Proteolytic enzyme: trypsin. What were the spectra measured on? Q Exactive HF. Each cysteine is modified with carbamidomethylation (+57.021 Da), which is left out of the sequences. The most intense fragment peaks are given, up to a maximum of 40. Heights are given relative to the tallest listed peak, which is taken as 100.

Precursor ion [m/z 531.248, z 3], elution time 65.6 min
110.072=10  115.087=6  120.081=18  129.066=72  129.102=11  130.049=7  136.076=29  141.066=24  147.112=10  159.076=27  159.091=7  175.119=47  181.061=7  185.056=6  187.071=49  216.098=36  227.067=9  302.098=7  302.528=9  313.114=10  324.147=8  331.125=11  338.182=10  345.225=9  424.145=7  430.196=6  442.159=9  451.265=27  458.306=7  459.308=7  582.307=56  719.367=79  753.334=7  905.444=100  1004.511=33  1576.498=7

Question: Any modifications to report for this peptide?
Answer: Nope.

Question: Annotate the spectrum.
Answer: [(175.119, "y1 +R"), (338.182, "y2 +Y"), (451.265, "y3 +L"), (582.307, "y4 +M"), (719.367, "y5 +H"), (905.444, "y6 +W"), (1004.511, "y7 +V"), (129.066, "b2 +AG"), (442.159, "b5-H2O"), (159.076, "int. GE-CO"), (187.071, "int. GE"), (216.098, "int. SQ"), (302.098, "int. GED"), (313.114, "int. DSQ-H2O"), (324.147, "int. WH"), (331.125, "int. DSQ"), (430.196, "int. DSQV"), (110.072, "H immonium"), (136.076, "Y immonium"), (159.091, "W immonium")]

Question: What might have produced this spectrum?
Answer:
- AGEDSQVWHMLYR (confidence 99%)

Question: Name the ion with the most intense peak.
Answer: m/z 905.444 is identified as y6, representing the last 6 residues (WHMLYR), charge 1+.